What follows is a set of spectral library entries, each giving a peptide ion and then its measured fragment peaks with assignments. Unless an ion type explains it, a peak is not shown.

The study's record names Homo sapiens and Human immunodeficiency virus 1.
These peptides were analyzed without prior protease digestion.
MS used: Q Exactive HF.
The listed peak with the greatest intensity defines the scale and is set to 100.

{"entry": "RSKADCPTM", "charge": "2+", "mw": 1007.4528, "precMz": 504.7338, "peaks": {"70.065": [62, "immonium P"],"74.060": [7, "immonium T"],"84.081": [100, "immonium K-NH3"],"88.039": [4, "immonium D"],"104.053": [7, "immonium M"],"150.059": [10, "y1"],"251.105": [6, "y2"],"348.159": [15, "y3"],"421.203": [11, "b8-H2O(2+)"],"558.300": [21, "b5"],"661.309": [15, "b6"],"730.365": [7, "a7"],"758.360": [13, "b7"],"831.411": [15, "a8"],"859.410": [23, "b8"],"1008.460": [59, "p"]}}
How sure: 99%

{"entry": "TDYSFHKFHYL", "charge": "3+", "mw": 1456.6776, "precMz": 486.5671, "peaks": {"110.072": [74, "immonium H"],"120.081": [63, "immonium F"],"132.102": [30, "y1"],"136.076": [100, "immonium Y"],"189.087": [31, "a2"],"217.082": [33, "b2"],"223.108": [7, "int YS-CO"],"251.103": [25, "int YS"],"279.098": [8, "int DY"],"285.135": [15, "int FH"],"295.165": [27, "y2"],"372.167": [9, "int SFH"],"432.224": [9, "y3"],"550.289": [7, "int HKFH"],"576.293": [10, "int KFHY"],"579.294": [9, "y4"],"690.356": [11, "y5-NH3"],"707.385": [44, "y5"],"844.446": [37, "y6"],"991.513": [20, "y7"],"1078.547": [37, "y8"],"1223.602": [8, "y9-H2O"],"1241.609": [58, "y9"],"1338.626": [9, "y10-H2O"],"1356.637": [45, "y10"]}}
How sure: 99%